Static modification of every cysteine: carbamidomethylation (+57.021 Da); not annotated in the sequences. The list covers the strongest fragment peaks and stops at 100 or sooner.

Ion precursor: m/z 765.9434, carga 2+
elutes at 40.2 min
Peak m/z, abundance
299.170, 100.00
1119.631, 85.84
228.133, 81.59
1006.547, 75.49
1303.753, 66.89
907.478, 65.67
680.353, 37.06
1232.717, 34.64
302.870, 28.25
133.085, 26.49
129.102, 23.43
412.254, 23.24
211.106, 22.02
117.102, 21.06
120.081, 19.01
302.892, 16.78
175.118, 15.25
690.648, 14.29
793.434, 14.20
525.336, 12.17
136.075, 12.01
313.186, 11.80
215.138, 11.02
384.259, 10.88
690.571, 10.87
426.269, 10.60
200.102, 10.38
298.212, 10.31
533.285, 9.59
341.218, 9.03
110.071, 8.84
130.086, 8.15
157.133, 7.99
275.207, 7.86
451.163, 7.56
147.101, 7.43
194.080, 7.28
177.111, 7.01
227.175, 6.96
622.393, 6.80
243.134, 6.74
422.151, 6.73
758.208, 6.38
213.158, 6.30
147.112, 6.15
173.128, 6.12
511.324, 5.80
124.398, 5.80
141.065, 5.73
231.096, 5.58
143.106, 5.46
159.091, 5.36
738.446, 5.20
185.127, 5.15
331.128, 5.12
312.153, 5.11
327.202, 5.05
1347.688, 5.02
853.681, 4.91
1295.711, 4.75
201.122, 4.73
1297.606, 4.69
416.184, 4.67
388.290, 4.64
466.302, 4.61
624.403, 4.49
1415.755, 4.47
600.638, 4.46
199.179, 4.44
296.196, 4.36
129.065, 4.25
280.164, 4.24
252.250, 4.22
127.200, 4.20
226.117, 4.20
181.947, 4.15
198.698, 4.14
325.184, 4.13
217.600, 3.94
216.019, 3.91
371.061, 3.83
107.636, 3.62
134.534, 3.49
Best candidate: VQAILVNIFGGIMR
How sure: 99%
Modifications: none
Molecular formula: C70H119N19O17S
Share of listed intensity explained: 65%
Backbone bonds with an ion: 9 of 13
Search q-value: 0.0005
Protein match: Succinate--CoA ligase [ADP-forming] subunit beta, mitochondrial (Sucla2, Q9Z2I9)
Protein's organism: Mus musculus
Measured neutral mass: 1529.872 Da
Peak annotations:
175.118,y1
533.285,y5
680.353,y6
793.434,y7
907.478,y8
1006.547,y9
1119.631,y10
1232.717,y11
1303.753,y12
228.133,b2
299.170,b3
412.254,b4
525.336,b5
624.403,b6
738.446,b7
211.106,b2-NH3
384.259,a4
157.133,int AI-CO
185.127,int AI
199.179,int IL-CO
200.102,int QA
213.158,int LV
227.175,int IL
298.212,int AIL
313.186,int QAI
327.202,int LVN
426.269,int QAIL
120.081,immonium F

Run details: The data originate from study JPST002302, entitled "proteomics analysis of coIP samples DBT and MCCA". The sample comes from Mus musculus. Sample conditions: genotype: wild type; treatment: anti-DBT antibody pull-down. The peptides come from proteins digested with trypsin. Measured on Q Exactive (HCD).